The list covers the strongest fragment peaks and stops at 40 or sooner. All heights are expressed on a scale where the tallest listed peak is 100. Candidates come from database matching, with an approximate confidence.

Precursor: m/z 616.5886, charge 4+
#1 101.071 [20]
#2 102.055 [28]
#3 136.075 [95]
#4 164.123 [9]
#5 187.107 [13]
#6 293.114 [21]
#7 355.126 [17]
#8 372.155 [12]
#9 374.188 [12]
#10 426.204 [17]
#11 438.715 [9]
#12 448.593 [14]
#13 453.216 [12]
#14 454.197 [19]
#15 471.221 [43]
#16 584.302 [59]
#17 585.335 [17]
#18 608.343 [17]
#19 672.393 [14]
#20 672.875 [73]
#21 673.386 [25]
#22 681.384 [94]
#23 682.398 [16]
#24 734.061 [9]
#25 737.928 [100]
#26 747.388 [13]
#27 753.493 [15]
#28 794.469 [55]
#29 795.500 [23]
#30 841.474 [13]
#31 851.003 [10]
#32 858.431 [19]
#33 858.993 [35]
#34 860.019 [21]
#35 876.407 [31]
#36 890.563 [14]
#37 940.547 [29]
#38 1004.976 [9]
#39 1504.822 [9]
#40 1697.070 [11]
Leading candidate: QQDVIYELIQTELHHVRTLK (strong, 90%)
Theoretical neutral mass: 2462.3282 Da
Bonds covered: 7 of 19
Taxon: Homo sapiens
Identified fragments: 101.071 a1, 102.055 imm(E), 136.075 imm(Y), 293.114 internal-YE, 355.126 b3-NH3, 372.155 b3, 454.197 b4-NH3, 471.221 b4, 584.302 b5, 608.343 y10-H2O++, 672.875 y11-NH3++, 681.384 y11++, 737.928 y12++, 794.469 y13++, 858.993 y14++, 876.407 b7

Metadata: Material from Homo sapiens was analysed. Proteins were subjected to digestion with trypsin. For these spectra the fragmentation method was HCD.